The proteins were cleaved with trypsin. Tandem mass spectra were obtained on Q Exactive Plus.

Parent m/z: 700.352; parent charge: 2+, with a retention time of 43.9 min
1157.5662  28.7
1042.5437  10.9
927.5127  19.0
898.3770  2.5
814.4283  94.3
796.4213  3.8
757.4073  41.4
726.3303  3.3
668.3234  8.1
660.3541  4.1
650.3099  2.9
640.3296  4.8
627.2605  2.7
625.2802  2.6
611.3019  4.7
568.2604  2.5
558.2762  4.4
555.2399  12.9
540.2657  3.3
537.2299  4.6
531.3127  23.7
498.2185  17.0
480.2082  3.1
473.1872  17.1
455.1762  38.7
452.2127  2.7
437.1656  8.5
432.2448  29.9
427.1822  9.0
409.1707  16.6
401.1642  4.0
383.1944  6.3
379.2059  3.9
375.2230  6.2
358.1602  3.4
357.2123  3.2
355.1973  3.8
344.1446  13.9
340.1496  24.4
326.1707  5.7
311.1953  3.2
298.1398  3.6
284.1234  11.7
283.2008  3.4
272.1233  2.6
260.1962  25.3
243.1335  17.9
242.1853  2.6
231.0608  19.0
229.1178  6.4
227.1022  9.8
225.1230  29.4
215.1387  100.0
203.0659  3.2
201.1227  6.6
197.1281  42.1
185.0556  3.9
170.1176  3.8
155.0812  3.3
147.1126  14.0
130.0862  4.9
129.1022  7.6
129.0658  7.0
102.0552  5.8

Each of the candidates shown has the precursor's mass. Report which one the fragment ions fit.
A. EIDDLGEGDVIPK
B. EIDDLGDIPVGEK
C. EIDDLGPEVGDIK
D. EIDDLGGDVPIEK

Answer: C (EIDDLGPEVGDIK).

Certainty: 99%
Annotation:
a1	102.0552
y1-H2O	129.1022
y1-NH3	130.0862
y1	147.1126
int GP	155.0812
int ID-CO	201.1227
int DD-CO	203.0659
a2	215.1387
b2-H2O	225.1230
int PE	227.1022
int ID	229.1178
int DD	231.0608
y2-H2O	242.1853
b2	243.1335
y2	260.1962
int VGD	272.1233
int GPE	284.1234
int PEV	326.1707
b3-H2O	340.1496
int IDD	344.1446
y3-H2O	357.2123
b3	358.1602
y3	375.2230
y7++	379.2059
int DLGP	383.1944
int DDLG	401.1642
y4	432.2448
b4-H2O	455.1762
b4	473.1872
int PEVGD	498.2185
y5	531.3127
b5-H2O	568.2604
int PEVGDI	611.3019
b6-H2O	625.2802
y6	660.3541
y7	757.4073
y8-H2O	796.4213
y8	814.4283
y9	927.5127
y10	1042.5437
y11	1157.5662